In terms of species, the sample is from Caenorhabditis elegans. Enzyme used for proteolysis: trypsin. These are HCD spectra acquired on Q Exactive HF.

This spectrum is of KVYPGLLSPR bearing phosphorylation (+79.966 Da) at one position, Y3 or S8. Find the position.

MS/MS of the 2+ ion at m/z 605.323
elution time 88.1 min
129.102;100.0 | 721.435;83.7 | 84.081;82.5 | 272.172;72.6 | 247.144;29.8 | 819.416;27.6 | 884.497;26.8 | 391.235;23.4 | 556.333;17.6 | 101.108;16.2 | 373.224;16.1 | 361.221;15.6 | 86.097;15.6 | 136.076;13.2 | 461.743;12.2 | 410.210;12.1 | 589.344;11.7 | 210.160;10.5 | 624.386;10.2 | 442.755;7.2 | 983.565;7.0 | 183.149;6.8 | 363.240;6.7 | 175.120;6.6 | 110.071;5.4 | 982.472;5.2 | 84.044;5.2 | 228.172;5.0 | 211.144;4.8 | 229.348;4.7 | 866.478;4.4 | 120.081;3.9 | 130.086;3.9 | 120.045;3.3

The residue carrying it is S8: KVYPGLLS[Phospho]PR. Evidence: b3 at 391.235, y7++ at 410.210 and y7 at 819.416. Fits S8. Does not fit Y3.

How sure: 99%
Peak assignments: 721.435 = y7-H3PO4, 84.081 = K-NH3 immonium, 272.172 = y2, 819.416 = y7, 884.497 = y8-H3PO4, 391.235 = b3, 556.333 = p-H3PO4++, 101.108 = a1, 373.224 = b3-H2O, 361.221 = y7-H3PO4++, 86.097 = L/I immonium, 136.076 = Y immonium, 410.210 = y7++, 210.160 = b2-H2O, 624.386 = y6-H3PO4, 442.755 = y8-H3PO4++, 983.565 = y9-H3PO4, 363.240 = a3, 175.120 = y1, 982.472 = y8, 228.172 = b2, 211.144 = b2-NH3